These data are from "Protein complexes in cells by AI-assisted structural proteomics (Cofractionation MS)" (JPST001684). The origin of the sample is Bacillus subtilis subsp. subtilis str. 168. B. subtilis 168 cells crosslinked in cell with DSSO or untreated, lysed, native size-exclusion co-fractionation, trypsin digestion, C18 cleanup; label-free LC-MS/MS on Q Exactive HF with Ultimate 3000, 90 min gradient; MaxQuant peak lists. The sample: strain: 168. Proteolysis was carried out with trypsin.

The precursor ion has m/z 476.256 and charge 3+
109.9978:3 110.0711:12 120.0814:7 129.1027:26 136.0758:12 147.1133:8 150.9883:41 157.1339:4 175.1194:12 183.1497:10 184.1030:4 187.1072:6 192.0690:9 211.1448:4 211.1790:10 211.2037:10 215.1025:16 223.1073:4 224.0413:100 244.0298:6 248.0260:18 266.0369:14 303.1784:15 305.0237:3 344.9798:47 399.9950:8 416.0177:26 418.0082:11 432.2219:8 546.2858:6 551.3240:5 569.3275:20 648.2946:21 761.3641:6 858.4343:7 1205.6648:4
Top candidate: KTEPLPLTDEQR
Confidence: confident
PTMs: none
Theoretical neutral mass: 1425.7464 Da
Intensity explained: 17%
Bond coverage: 5 of 11
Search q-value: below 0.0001
Organism: Bacillus subtilis
Neutral mass: 1425.746 Da
Assigned peaks: 175.1194 -> y1+; 303.1784 -> y2+; 432.2219 -> y3+; 551.3240 -> b5-H2O+; 569.3275 -> b5+; 648.2946 -> y5+; 858.4343 -> y7+